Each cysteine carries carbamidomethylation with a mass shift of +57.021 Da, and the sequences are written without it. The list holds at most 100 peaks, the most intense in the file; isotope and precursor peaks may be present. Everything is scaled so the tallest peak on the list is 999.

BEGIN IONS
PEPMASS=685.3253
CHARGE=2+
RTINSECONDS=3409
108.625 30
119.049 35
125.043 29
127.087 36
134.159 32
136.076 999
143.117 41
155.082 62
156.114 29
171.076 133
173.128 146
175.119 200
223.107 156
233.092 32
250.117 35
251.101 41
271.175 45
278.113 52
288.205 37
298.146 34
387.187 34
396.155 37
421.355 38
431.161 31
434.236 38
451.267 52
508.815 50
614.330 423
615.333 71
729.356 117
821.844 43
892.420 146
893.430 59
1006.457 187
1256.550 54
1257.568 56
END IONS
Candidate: ISYNYDYYIR - 99%
Mods: none; Formula: C65H88N14O19; Calculated mass: 1368.6350 Da; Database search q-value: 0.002; Organism: Homo sapiens; Peptide ends: one end was not made by the enzyme
Annotation: 175.119 -> y1, 288.205 -> y2, 451.267 -> y3, 614.330 -> y4, 729.356 -> y5, 892.420 -> y6, 1006.457 -> y7, 1256.550 -> y9, 271.175 -> y2-NH3, 434.236 -> y3-NH3, 173.128 -> a2, 223.107 -> internal-SY-CO, 233.092 -> internal-SY-H2O, 250.117 -> internal-YN-CO, 251.101 -> internal-SY, 278.113 -> internal-YN, 136.076 -> immonium Y, 615.333 -> y4 isotope, 893.430 -> y6 isotope, 1257.568 -> y9 isotope

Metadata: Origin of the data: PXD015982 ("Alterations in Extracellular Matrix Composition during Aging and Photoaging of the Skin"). The sample was taken from Homo sapiens. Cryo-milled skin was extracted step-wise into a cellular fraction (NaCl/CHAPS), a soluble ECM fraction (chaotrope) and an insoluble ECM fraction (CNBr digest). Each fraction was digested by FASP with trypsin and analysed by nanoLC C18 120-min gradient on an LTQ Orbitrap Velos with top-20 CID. Recorded for this sample: material: skin, inner arm (sun-protected); extract: insoluble ECM fraction (CNBr digest). Peptides were generated by digestion with trypsin. MS2 spectra: HCD, acquired on LTQ Orbitrap Velos.